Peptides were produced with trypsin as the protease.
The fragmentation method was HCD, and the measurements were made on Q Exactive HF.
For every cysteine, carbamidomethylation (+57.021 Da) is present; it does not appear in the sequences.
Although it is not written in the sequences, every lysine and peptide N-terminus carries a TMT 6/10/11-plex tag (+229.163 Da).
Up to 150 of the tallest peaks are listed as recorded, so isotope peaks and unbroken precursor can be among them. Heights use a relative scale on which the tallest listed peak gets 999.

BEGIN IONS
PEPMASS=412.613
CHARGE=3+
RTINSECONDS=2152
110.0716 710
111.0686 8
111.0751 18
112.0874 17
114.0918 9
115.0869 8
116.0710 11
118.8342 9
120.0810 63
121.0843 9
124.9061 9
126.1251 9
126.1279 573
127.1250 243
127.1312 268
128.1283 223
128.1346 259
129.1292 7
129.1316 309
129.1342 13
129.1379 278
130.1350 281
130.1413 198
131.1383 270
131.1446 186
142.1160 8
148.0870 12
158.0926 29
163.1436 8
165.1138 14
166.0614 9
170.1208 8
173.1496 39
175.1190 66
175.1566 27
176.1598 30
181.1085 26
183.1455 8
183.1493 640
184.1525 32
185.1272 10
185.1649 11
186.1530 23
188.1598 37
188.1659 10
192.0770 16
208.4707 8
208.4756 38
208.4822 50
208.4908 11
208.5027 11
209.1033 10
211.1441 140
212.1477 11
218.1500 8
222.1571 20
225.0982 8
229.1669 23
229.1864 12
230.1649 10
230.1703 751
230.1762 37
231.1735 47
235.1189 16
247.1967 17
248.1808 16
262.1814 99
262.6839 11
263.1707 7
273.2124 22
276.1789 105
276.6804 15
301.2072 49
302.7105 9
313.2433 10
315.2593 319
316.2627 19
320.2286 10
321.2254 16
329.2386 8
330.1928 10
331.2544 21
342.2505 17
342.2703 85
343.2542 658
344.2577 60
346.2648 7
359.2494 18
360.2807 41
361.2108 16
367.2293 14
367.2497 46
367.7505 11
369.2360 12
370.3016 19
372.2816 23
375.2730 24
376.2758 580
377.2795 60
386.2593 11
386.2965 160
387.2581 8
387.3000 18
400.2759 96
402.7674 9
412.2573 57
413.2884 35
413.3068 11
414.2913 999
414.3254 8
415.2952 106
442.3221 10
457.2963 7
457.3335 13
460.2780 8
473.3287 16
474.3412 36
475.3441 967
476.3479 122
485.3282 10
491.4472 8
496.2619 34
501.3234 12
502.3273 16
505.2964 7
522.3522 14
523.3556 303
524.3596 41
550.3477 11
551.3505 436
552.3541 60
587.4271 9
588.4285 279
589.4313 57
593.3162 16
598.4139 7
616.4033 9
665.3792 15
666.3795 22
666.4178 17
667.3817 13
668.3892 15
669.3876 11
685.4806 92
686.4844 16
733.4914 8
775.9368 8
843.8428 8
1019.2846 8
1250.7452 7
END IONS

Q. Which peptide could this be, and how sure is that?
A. IAHPIVK (0.99)

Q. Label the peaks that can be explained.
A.
  110.0716 imm H
  111.0751 imm H 13C
  126.1251 reporter
  126.1279 reporter
  127.1250 reporter
  127.1312 reporter
  128.1283 reporter
  128.1346 reporter
  129.1292 reporter
  129.1316 reporter
  129.1342 reporter
  129.1379 reporter
  130.1350 reporter
  130.1413 reporter
  131.1383 reporter
  131.1446 reporter
  181.1085 int(AH-28)
  183.1493 int(PI-28)
  184.1525 int(PI-28) 13C
  209.1033 int(AH)
  211.1441 int(PI)
  212.1477 int(PI) 13C
  229.1669 y4^3
  230.1703 cleaved tag
  231.1735 cleaved tag 13C
  235.1189 int(HP)
  276.1789 b3^2
  276.6804 b3^2 13C
  315.2593 a1
  316.2627 a1 13C
  343.2542 b1
  344.2577 b1 13C
  359.2494 y1-17
  376.2758 y1
  377.2795 y1 13C
  386.2965 a2
  387.3000 a2 13C
  414.2913 b2
  415.2952 b2 13C
  457.3335 y2-18
  475.3441 y2
  476.3479 y2 13C
  523.3556 a3
  524.3596 a3 13C
  551.3505 b3
  552.3541 b3 13C
  588.4285 y3
  589.4313 y3 13C
  685.4806 y4
  686.4844 y4 13C